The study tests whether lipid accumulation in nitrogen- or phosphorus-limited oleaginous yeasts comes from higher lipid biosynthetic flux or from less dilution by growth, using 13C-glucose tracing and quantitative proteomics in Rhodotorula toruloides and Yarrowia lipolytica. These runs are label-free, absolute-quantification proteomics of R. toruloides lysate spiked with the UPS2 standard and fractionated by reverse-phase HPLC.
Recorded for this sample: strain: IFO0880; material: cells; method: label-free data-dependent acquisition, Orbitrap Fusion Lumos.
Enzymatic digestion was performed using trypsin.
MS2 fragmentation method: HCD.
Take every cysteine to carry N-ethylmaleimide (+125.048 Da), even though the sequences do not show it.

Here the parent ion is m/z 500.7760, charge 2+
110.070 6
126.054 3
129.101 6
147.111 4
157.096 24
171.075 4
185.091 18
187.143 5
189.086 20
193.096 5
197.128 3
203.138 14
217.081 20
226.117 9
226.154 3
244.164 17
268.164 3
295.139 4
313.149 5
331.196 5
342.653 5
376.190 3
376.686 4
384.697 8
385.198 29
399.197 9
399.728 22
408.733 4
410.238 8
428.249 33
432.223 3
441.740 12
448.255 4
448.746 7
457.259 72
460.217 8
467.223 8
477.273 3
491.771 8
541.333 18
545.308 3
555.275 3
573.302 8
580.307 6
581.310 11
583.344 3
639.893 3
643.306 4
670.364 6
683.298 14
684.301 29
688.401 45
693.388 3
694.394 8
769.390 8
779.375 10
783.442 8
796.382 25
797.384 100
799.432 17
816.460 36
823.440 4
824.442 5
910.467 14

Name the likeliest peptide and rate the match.
SPQFLPSPK
Posterior probability: 0.99

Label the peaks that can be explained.
129.101 -> y1-H2O, 147.111 -> y1, 157.096 -> a2, 185.091 -> b2, 226.117 -> internal-PQ, 226.154 -> y2-H2O, 244.164 -> y2, 295.139 -> b3-H2O, 313.149 -> b3, 331.196 -> y3, 399.728 -> y7-H2O²⁺, 408.733 -> y7²⁺, 410.238 -> y4-H2O, 428.249 -> y4, 432.223 -> a4, 448.255 -> y8-H2O²⁺, 448.746 -> y8-NH3²⁺, 457.259 -> y8²⁺, 460.217 -> b4, 491.771 -> precursor-H2O²⁺, 541.333 -> y5, 545.308 -> a5, 573.302 -> b5, 688.401 -> y6, 799.432 -> y7-NH3, 816.460 -> y7

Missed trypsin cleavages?
None were missed.

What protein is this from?
RHTO0S01e06634g1_1 (RHTO0S_01e06634g, A0A061AF46, Rhodotorula toruloides), residues 1078 to 1086; the same sequence is also encoded elsewhere (other genes: 1).